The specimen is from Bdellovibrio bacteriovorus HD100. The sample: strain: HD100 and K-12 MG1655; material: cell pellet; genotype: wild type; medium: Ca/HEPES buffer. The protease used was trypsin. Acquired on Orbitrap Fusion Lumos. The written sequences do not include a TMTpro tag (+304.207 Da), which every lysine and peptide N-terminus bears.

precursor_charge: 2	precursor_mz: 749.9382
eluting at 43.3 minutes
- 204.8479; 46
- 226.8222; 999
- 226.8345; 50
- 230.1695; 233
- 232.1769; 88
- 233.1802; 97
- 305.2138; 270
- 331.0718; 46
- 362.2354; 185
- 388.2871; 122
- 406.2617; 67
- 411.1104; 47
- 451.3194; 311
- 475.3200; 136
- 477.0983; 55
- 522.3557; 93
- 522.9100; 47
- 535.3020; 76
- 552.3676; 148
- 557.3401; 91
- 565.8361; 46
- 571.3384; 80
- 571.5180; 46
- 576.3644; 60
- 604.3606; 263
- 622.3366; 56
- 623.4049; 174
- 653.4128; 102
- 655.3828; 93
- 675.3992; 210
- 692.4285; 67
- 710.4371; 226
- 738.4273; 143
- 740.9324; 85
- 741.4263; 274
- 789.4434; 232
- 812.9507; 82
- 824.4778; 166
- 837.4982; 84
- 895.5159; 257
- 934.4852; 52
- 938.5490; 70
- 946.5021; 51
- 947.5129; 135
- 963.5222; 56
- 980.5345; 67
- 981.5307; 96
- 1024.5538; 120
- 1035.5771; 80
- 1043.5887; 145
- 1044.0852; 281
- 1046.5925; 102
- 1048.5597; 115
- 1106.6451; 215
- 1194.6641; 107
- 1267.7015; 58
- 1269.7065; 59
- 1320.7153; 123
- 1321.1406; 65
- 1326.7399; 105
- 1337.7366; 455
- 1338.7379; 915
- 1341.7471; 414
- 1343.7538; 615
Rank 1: GLEANGTTK
Reliability: high
Theoretical neutral mass: 1497.8648 Da; Explained intensity: 32%; Bond coverage: 8 of 8; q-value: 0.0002; Organism: Bdellovibrio bacteriovorus; Precursor neutral mass: 1497.862 Da
Annotation: [(305.2138, "whole tag"), (362.2354, "b1"), (451.3194, "y1"), (475.3200, "b2"), (552.3676, "y2"), (576.3644, "a3"), (604.3606, "b3"), (653.4128, "y3"), (675.3992, "b4"), (692.4285, "y4-H2O"), (710.4371, "y4"), (740.9324, "precursor-H2O²⁺"), (741.4263, "precursor-NH3²⁺"), (789.4434, "b5"), (824.4778, "y5"), (895.5159, "y6"), (947.5129, "b7"), (1024.5538, "y7"), (1048.5597, "b8")]